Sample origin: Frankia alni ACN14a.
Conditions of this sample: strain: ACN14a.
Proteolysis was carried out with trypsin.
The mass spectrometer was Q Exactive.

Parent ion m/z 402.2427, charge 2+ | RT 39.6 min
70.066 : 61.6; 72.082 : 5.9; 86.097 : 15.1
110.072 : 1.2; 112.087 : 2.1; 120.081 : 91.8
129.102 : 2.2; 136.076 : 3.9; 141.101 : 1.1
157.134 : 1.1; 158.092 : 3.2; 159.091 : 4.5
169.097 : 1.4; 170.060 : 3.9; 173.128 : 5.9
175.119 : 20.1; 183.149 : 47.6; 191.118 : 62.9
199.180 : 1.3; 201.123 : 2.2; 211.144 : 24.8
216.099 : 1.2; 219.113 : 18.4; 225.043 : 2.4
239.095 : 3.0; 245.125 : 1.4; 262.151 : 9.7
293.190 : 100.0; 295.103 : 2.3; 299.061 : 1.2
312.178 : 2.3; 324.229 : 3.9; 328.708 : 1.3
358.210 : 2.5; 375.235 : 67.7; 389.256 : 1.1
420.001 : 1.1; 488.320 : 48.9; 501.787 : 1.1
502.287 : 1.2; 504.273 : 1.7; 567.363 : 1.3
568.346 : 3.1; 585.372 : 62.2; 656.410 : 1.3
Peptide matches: {"FAPLLSR": "high"}
Modifications: none | Formula: C38H62N10O9 | Monoisotopic mass: 802.4701 Da | Precursor mass error: +0.9 ppm | Intensity explained: 94% | Protein match: Spermatogenesis-associated protein 20-like TRX domain-containing protein (FRAAL6208, Q0RCJ3) | Residues: 583-589 | Precursor neutral mass: 802.471 Da | Residues the ladder does not order: none
Interpreted peaks: y1 +R at 175.119; y2 +S at 262.151; y3 +L at 375.235; y4 +L at 488.320; y5 +P at 585.372; y5^2 at 293.190; y6 +A at 656.410; y6^2 at 328.708; b2 +FA at 219.113; y1-17 at 158.092; y2-17 at 245.125; y3-17 at 358.210; y5-18 at 567.363; y5-17 at 568.346; a2 at 191.118; AP-28 internal at 141.101; AP internal at 169.097; LS-28 internal at 173.128; PL-28 internal at 183.149; LS internal at 201.123; PL internal at 211.144; PLL internal at 324.229; imm P at 70.066; imm L/I at 86.097; imm R-17 at 112.087; imm F at 120.081